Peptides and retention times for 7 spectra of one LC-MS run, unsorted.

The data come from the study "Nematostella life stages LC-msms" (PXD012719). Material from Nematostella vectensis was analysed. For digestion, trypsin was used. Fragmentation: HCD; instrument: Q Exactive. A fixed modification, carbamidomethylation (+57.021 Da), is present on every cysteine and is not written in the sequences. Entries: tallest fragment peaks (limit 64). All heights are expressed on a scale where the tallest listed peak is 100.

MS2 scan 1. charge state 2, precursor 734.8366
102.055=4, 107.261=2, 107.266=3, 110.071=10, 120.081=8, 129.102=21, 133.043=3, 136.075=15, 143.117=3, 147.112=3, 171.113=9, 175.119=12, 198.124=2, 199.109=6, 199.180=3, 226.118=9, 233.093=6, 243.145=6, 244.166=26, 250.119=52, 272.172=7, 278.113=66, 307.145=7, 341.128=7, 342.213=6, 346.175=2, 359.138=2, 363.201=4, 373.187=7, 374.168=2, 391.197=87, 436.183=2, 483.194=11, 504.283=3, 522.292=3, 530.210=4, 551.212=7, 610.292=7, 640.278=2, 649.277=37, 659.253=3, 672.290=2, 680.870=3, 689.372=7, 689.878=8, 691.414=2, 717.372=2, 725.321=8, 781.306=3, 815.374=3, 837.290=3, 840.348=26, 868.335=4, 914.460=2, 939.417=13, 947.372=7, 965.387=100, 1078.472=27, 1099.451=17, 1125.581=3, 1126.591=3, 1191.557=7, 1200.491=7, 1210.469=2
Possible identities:
1. NYIIPSTEDECK	high, 99%
Interpreted peaks:
102.055=4 <E immonium>, 107.261=2 <?>, 107.266=3 <?>, 110.071=10 <?>, 120.081=8 <?>, 129.102=21 <y1-H2O>, 133.043=3 <C(cam) immonium>, 136.075=15 <Y immonium>, 143.117=3 <?>, 147.112=3 <y1>, 171.113=9 <?>, 175.119=12 <?>, 198.124=2 <?>, 199.109=6 <?>, 199.180=3 <?>, 226.118=9 <?>, 233.093=6 <?>, 243.145=6 <?>, 244.166=26 <?>, 250.119=52 <a2>, 272.172=7 <?>, 278.113=66 <b2>, 307.145=7 <y2>, 341.128=7 <?>, 342.213=6 <?>, 346.175=2 <?>, 359.138=2 <?>, 363.201=4 <a3>, 373.187=7 <b3-H2O>, 374.168=2 <b3-NH3>, 391.197=87 <b3>, 436.183=2 <y3>, 483.194=11 <y8 2+>, 504.283=3 <b4>, 522.292=3 <?>, 530.210=4 <internal PSTED>, 551.212=7 <y4>, 610.292=7 <?>, 640.278=2 <?>, 649.277=37 <?>, 659.253=3 <internal PSTEDE>, 672.290=2 <?>, 680.870=3 <?>, 689.372=7 <?>, 689.878=8 <?>, 691.414=2 <?>, 717.372=2 <?>, 725.321=8 <?>, 781.306=3 <y6>, 815.374=3 <?>, 837.290=3 <?>, 840.348=26 <?>, 868.335=4 <y7>, 914.460=2 <?>, 939.417=13 <?>, 947.372=7 <y8-H2O>, 965.387=100 <y8>, 1078.472=27 <y9>, 1099.451=17 <?>, 1125.581=3 <?>, 1126.591=3 <?>, 1191.557=7 <y10>, 1200.491=7 <?>, 1210.469=2 <?>
RT: 65.5 min

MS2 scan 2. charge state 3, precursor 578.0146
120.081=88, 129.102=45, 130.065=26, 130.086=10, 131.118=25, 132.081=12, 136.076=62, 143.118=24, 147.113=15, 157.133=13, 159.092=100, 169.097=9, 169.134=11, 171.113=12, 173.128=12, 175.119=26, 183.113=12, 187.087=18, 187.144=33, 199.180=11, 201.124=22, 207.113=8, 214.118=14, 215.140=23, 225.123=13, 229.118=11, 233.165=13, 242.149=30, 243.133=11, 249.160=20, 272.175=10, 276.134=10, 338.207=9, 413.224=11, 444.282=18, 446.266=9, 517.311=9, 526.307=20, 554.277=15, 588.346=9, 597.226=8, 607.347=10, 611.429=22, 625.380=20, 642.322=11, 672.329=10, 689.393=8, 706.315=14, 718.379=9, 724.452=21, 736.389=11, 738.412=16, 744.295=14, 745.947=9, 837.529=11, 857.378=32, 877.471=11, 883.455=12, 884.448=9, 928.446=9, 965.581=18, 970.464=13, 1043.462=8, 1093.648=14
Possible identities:
1. LQAAAALQQLVVLHTR	high, 99%
Interpreted peaks:
120.081=88 <?>, 129.102=45 <?>, 130.065=26 <?>, 130.086=10 <?>, 131.118=25 <?>, 132.081=12 <?>, 136.076=62 <?>, 143.118=24 <?>, 147.113=15 <?>, 157.133=13 <?>, 159.092=100 <?>, 169.097=9 <?>, 169.134=11 <?>, 171.113=12 <?>, 173.128=12 <?>, 175.119=26 <y1>, 183.113=12 <?>, 187.087=18 <?>, 187.144=33 <?>, 199.180=11 <?>, 201.124=22 <?>, 207.113=8 <y3 2+>, 214.118=14 <?>, 215.140=23 <?>, 225.123=13 <b2-NH3>, 229.118=11 <?>, 233.165=13 <?>, 242.149=30 <b2>, 243.133=11 <?>, 249.160=20 <?>, 272.175=10 <?>, 276.134=10 <?>, 338.207=9 <?>, 413.224=11 <y3>, 444.282=18 <?>, 446.266=9 <?>, 517.311=9 <?>, 526.307=20 <b6>, 554.277=15 <?>, 588.346=9 <?>, 597.226=8 <?>, 607.347=10 <?>, 611.429=22 <?>, 625.380=20 <y5>, 642.322=11 <?>, 672.329=10 <?>, 689.393=8 <?>, 706.315=14 <?>, 718.379=9 <?>, 724.452=21 <y6>, 736.389=11 <?>, 738.412=16 <?>, 744.295=14 <?>, 745.947=9 <y14 2+>, 837.529=11 <y7>, 857.378=32 <?>, 877.471=11 <?>, 883.455=12 <?>, 884.448=9 <?>, 928.446=9 <?>, 965.581=18 <y8>, 970.464=13 <?>, 1043.462=8 <?>, 1093.648=14 <y9>
RT: 102.1 min

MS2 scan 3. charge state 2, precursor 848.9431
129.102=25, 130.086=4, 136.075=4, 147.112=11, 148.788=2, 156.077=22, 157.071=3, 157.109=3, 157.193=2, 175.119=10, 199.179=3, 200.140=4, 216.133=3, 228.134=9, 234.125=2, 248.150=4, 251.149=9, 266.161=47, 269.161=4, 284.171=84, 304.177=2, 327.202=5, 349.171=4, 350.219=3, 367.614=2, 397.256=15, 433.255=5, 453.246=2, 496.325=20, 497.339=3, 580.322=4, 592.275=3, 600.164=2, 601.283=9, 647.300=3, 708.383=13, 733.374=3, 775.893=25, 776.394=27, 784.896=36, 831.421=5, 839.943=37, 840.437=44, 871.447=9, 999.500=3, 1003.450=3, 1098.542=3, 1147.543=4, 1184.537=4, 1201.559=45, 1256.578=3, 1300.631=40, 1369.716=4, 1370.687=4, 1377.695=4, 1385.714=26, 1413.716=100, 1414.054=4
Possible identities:
1. RYIFQYQSDVIHK	high, 99%
Interpreted peaks:
129.102=25 <y1-H2O>, 130.086=4 <y1-NH3>, 136.075=4 <Y immonium>, 147.112=11 <y1>, 148.788=2 <?>, 156.077=22 <?>, 157.071=3 <?>, 157.109=3 <?>, 157.193=2 <?>, 175.119=10 <?>, 199.179=3 <?>, 200.140=4 <?>, 216.133=3 <?>, 228.134=9 <?>, 234.125=2 <?>, 248.150=4 <?>, 251.149=9 <internal IH>, 266.161=47 <y2-H2O>, 269.161=4 <?>, 284.171=84 <y2>, 304.177=2 <?>, 327.202=5 <?>, 349.171=4 <?>, 350.219=3 <internal VIH>, 367.614=2 <?>, 397.256=15 <y3>, 433.255=5 <b3>, 453.246=2 <?>, 496.325=20 <y4>, 497.339=3 <?>, 580.322=4 <b4>, 592.275=3 <b9-H2O 2+>, 600.164=2 <?>, 601.283=9 <b9 2+>, 647.300=3 <?>, 708.383=13 <b5>, 733.374=3 <?>, 775.893=25 <b12 2+>, 776.394=27 <b12 2+ isotope>, 784.896=36 <?>, 831.421=5 <?>, 839.943=37 <parent-H2O 2+>, 840.437=44 <parent-NH3 2+>, 871.447=9 <b6>, 999.500=3 <b7>, 1003.450=3 <?>, 1098.542=3 <?>, 1147.543=4 <?>, 1184.537=4 <b9-NH3>, 1201.559=45 <b9>, 1256.578=3 <?>, 1300.631=40 <b10>, 1369.716=4 <?>, 1370.687=4 <?>, 1377.695=4 <?>, 1385.714=26 <a11>, 1413.716=100 <b11>, 1414.054=4 <?>
RT: 64.3 min

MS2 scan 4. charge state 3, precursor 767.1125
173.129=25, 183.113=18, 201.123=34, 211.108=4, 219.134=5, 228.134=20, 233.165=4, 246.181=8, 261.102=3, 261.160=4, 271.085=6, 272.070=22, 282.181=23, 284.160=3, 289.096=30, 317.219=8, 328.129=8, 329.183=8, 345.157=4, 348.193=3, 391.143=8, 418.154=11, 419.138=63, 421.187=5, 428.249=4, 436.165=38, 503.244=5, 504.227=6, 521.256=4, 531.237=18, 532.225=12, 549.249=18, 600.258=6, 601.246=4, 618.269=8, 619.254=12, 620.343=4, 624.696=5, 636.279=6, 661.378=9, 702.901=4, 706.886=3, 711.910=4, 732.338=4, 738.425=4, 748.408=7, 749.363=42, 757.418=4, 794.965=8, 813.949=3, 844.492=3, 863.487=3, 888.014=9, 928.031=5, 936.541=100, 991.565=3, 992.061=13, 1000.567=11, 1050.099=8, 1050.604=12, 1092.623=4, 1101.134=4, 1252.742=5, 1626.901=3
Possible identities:
1. VTVQPSVLQVRPYIVCTLVK	high, 99%
Interpreted peaks:
173.129=25 <a2>, 183.113=18 <b2-H2O>, 201.123=34 <b2>, 211.108=4 <?>, 219.134=5 <?>, 228.134=20 <?>, 233.165=4 <?>, 246.181=8 <y2>, 261.102=3 <?>, 261.160=4 <?>, 271.085=6 <?>, 272.070=22 <?>, 282.181=23 <b3-H2O>, 284.160=3 <internal PSV>, 289.096=30 <?>, 317.219=8 <?>, 328.129=8 <?>, 329.183=8 <internal TVQ>, 345.157=4 <?>, 348.193=3 <?>, 391.143=8 <?>, 418.154=11 <?>, 419.138=63 <?>, 421.187=5 <?>, 428.249=4 <b4>, 436.165=38 <?>, 503.244=5 <?>, 504.227=6 <?>, 521.256=4 <?>, 531.237=18 <?>, 532.225=12 <?>, 549.249=18 <?>, 600.258=6 <?>, 601.246=4 <?>, 618.269=8 <?>, 619.254=12 <?>, 620.343=4 <y5>, 624.696=5 <?>, 636.279=6 <?>, 661.378=9 <?>, 702.901=4 <?>, 706.886=3 <?>, 711.910=4 <?>, 732.338=4 <?>, 738.425=4 <y12 2+>, 748.408=7 <?>, 749.363=42 <?>, 757.418=4 <?>, 794.965=8 <y13 2+>, 813.949=3 <?>, 844.492=3 <y14 2+>, 863.487=3 <?>, 888.014=9 <y15 2+>, 928.031=5 <y16-NH3 2+>, 936.541=100 <y16 2+>, 991.565=3 <y17-H2O 2+>, 992.061=13 <y17-NH3 2+>, 1000.567=11 <y17 2+>, 1050.099=8 <y18 2+>, 1050.604=12 <y18 2+ isotope>, 1092.623=4 <y9>, 1101.134=4 <?>, 1252.742=5 <?>, 1626.901=3 <?>
RT: 106.1 min

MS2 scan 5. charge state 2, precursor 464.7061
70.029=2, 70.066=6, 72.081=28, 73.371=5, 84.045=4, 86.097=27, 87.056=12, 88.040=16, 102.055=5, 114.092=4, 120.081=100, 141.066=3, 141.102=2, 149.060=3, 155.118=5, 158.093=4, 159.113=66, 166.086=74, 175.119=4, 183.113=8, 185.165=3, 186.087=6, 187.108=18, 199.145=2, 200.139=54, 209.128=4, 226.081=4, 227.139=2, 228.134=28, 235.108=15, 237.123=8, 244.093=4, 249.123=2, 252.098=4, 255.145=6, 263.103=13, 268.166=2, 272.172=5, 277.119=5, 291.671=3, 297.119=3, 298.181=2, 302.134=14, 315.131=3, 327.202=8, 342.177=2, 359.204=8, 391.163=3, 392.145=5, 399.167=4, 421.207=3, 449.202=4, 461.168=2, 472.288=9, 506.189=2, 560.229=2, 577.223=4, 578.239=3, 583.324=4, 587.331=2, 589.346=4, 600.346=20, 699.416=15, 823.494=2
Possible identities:
1. SVDFENAF	high, 99%
Interpreted peaks:
70.029=2 <?>, 70.066=6 <?>, 72.081=28 <V immonium>, 73.371=5 <?>, 84.045=4 <E-H2O immonium>, 86.097=27 <?>, 87.056=12 <N immonium>, 88.040=16 <D immonium>, 102.055=5 <E immonium>, 114.092=4 <?>, 120.081=100 <F immonium>, 141.066=3 <?>, 141.102=2 <?>, 149.060=3 <?>, 155.118=5 <?>, 158.093=4 <internal NA-CO>, 159.113=66 <a2>, 166.086=74 <y1>, 175.119=4 <?>, 183.113=8 <?>, 185.165=3 <?>, 186.087=6 <internal NA>, 187.108=18 <b2>, 199.145=2 <?>, 200.139=54 <?>, 209.128=4 <?>, 226.081=4 <internal EN-H2O>, 227.139=2 <?>, 228.134=28 <?>, 235.108=15 <internal DF-CO>, 237.123=8 <y2>, 244.093=4 <internal EN>, 249.123=2 <internal FE-CO>, 252.098=4 <?>, 255.145=6 <?>, 263.103=13 <internal DF>, 268.166=2 <?>, 272.172=5 <?>, 277.119=5 <internal FE>, 291.671=3 <?>, 297.119=3 <internal ENA-H2O>, 298.181=2 <?>, 302.134=14 <b3>, 315.131=3 <internal ENA>, 327.202=8 <?>, 342.177=2 <?>, 359.204=8 <?>, 391.163=3 <internal FEN>, 392.145=5 <internal DFE>, 399.167=4 <?>, 421.207=3 <a4>, 449.202=4 <b4>, 461.168=2 <?>, 472.288=9 <?>, 506.189=2 <internal DFEN>, 560.229=2 <b5-H2O>, 577.223=4 <?>, 578.239=3 <b5>, 583.324=4 <?>, 587.331=2 <?>, 589.346=4 <?>, 600.346=20 <?>, 699.416=15 <?>, 823.494=2 <?>
RT: 104.8 min

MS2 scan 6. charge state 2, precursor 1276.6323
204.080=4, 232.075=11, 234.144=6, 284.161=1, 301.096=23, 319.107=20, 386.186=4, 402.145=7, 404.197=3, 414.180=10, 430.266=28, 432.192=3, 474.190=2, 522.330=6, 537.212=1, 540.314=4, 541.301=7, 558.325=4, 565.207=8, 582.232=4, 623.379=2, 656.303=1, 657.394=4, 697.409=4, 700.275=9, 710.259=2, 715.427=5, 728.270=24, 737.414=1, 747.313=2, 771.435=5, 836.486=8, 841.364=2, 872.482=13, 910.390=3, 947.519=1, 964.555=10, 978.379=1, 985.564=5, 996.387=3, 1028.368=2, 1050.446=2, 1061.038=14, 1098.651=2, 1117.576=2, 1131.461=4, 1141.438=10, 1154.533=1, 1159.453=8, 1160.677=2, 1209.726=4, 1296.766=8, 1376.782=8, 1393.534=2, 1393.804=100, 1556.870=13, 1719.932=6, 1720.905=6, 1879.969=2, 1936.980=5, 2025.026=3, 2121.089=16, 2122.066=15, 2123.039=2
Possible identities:
1. CASLPSGCYYPPTLITNVQPVSK	high, 99%
Interpreted peaks:
204.080=4 <a2>, 232.075=11 <b2>, 234.144=6 <y2>, 284.161=1 <internal PVS>, 301.096=23 <b3-H2O>, 319.107=20 <b3>, 386.186=4 <?>, 402.145=7 <internal PSGC>, 404.197=3 <a4>, 414.180=10 <b4-H2O>, 430.266=28 <y4>, 432.192=3 <b4>, 474.190=2 <?>, 522.330=6 <internal PPTLI>, 537.212=1 <?>, 540.314=4 <y5-H2O>, 541.301=7 <y5-NH3>, 558.325=4 <y5>, 565.207=8 <internal PSGCY>, 582.232=4 <?>, 623.379=2 <internal PPTLIT>, 656.303=1 <?>, 657.394=4 <y6>, 697.409=4 <y13 2+>, 700.275=9 <?>, 710.259=2 <?>, 715.427=5 <?>, 728.270=24 <internal PSGCYY>, 737.414=1 <?>, 747.313=2 <?>, 771.435=5 <y7>, 836.486=8 <?>, 841.364=2 <?>, 872.482=13 <y8>, 910.390=3 <?>, 947.519=1 <?>, 964.555=10 <?>, 978.379=1 <b9-H2O>, 985.564=5 <y9>, 996.387=3 <b9>, 1028.368=2 <?>, 1050.446=2 <?>, 1061.038=14 <y19 2+>, 1098.651=2 <y10>, 1117.576=2 <y20 2+>, 1131.461=4 <a10>, 1141.438=10 <b10-H2O>, 1154.533=1 <?>, 1159.453=8 <b10>, 1160.677=2 <?>, 1209.726=4 <?>, 1296.766=8 <?>, 1376.782=8 <y13-NH3>, 1393.534=2 <?>, 1393.804=100 <y13>, 1556.870=13 <y14>, 1719.932=6 <y15>, 1720.905=6 <?>, 1879.969=2 <y16>, 1936.980=5 <y17>, 2025.026=3 <?>, 2121.089=16 <?>, 2122.066=15 <?>, 2123.039=2 <?>
RT: 105.1 min

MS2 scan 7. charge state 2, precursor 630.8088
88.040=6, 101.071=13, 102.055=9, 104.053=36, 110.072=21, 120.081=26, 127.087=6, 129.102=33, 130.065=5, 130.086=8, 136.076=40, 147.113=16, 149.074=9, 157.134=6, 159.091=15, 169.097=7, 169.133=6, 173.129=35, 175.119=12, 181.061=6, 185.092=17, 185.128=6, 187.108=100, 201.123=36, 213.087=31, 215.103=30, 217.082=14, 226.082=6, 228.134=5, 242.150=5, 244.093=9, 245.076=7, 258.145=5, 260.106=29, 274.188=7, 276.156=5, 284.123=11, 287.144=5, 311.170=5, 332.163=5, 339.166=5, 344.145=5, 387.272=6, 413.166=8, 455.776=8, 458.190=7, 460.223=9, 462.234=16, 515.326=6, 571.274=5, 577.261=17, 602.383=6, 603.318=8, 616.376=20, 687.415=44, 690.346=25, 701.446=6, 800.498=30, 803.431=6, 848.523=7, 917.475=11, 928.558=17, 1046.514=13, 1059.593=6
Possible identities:
1. DVENILDWEK	high, 99%
Interpreted peaks:
88.040=6 <a1>, 101.071=13 <?>, 102.055=9 <E immonium>, 104.053=36 <?>, 110.072=21 <?>, 120.081=26 <?>, 127.087=6 <?>, 129.102=33 <y1-H2O>, 130.065=5 <?>, 130.086=8 <y1-NH3>, 136.076=40 <?>, 147.113=16 <y1>, 149.074=9 <?>, 157.134=6 <?>, 159.091=15 <W immonium>, 169.097=7 <?>, 169.133=6 <?>, 173.129=35 <?>, 175.119=12 <?>, 181.061=6 <?>, 185.092=17 <?>, 185.128=6 <?>, 187.108=100 <a2>, 201.123=36 <?>, 213.087=31 <?>, 215.103=30 <b2>, 217.082=14 <?>, 226.082=6 <?>, 228.134=5 <?>, 242.150=5 <?>, 244.093=9 <?>, 245.076=7 <?>, 258.145=5 <y2-H2O>, 260.106=29 <?>, 274.188=7 <?>, 276.156=5 <y2>, 284.123=11 <?>, 287.144=5 <?>, 311.170=5 <?>, 332.163=5 <?>, 339.166=5 <?>, 344.145=5 <b3>, 387.272=6 <?>, 413.166=8 <?>, 455.776=8 <?>, 458.190=7 <b4>, 460.223=9 <?>, 462.234=16 <y3>, 515.326=6 <?>, 571.274=5 <b5>, 577.261=17 <y4>, 602.383=6 <?>, 603.318=8 <?>, 616.376=20 <?>, 687.415=44 <?>, 690.346=25 <y5>, 701.446=6 <?>, 800.498=30 <?>, 803.431=6 <y6>, 848.523=7 <?>, 917.475=11 <y7>, 928.558=17 <?>, 1046.514=13 <y8>, 1059.593=6 <?>
RT: 109.8 min